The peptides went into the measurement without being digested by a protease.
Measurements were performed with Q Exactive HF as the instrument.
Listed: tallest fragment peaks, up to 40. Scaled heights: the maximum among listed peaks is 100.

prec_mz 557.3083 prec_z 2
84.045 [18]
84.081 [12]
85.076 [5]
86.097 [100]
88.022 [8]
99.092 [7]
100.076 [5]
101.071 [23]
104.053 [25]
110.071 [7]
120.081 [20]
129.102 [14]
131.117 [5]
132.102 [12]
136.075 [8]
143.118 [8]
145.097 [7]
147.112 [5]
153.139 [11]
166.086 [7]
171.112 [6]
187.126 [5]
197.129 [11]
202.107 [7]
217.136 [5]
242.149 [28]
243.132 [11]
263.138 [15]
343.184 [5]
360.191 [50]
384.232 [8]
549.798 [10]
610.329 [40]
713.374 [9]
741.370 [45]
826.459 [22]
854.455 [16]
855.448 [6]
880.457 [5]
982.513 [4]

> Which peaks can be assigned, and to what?
  132.10 y1 +I
  384.23 b3 +RLN
  610.33 b5 +PE
  741.37 b6 +M
  854.46 b7 +L
  982.51 b8 +Q
  242.15 y2-18
  243.13 y2-17
  713.37 a6
  826.46 a7
  84.05 E-18 immonium
  86.10 L/I immonium
  101.07 Q immonium
  104.05 M immonium

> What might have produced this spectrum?
RLNPEMLQI
Assignment confidence: firm
Runners-up: -

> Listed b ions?
b3, b5, b6, b7 and b8.

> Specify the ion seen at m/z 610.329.
m/z 610.329 is assigned as b5, that is, the first 5 residues (RLNPE), charge 1+.

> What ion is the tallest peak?
For m/z 86.097, the assignment is L/I immonium: the immonium ion of leucine or isoleucine.